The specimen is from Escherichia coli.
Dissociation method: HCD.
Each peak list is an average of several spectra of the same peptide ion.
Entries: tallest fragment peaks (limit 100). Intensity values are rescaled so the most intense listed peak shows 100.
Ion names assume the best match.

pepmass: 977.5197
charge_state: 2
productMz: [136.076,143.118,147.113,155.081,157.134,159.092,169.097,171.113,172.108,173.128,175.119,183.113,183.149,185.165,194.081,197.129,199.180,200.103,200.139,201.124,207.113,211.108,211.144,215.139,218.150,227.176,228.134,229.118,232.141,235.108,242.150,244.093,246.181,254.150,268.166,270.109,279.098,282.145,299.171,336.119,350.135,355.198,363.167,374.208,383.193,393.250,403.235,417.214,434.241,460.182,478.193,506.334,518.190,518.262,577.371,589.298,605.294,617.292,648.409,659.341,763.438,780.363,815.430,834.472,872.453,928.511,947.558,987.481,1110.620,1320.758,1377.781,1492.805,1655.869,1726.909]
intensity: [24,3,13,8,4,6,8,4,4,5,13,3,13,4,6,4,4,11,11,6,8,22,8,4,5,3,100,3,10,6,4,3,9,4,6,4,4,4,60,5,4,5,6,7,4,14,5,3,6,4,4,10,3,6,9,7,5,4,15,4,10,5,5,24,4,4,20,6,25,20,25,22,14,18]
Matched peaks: {"147.113": "y1 +K", "246.181": "y2 +V", "393.250": "y3 +F", "506.334": "y4 +L", "577.371": "y5 +A", "648.409": "y6 +A", "763.438": "y7 +D", "834.472": "y8 +A", "947.558": "y9 +I", "1110.620": "y10 +Y", "1320.758": "y12 +PI", "1377.781": "y13 +G", "1492.805": "y14 +D", "1655.869": "y15 +Y", "1726.909": "y16 +A", "228.134": "b2 +VQ", "299.171": "b3 +A", "211.108": "b2-NH3", "282.145": "b3-NH3", "200.139": "a2", "155.081": "internal-GP", "172.108": "internal-QA-CO", "183.149": "internal-PI-CO", "200.103": "internal-QA", "207.113": "internal-AY-CO", "211.144": "internal-PI", "235.108": "internal-AY", "268.166": "internal-GPI", "270.109": "internal-DGP", "279.098": "internal-YD", "336.119": "internal-YDG", "350.135": "internal-AYD", "363.167": "internal-QAY", "374.208": "internal-PIY", "383.193": "internal-DGPI", "403.235": "internal-AALF", "478.193": "internal-QAYD", "136.076": "immonium Y"}
First choice: VQAYDGPIYIADAALFVK, probability 99%
Molecular formula: C93H140N20O26
Explained intensity: 76%
Cleavages seen: 15 of 17
Organism: Escherichia coli
Order not shown by the fragments: V1-Q2, P7-I8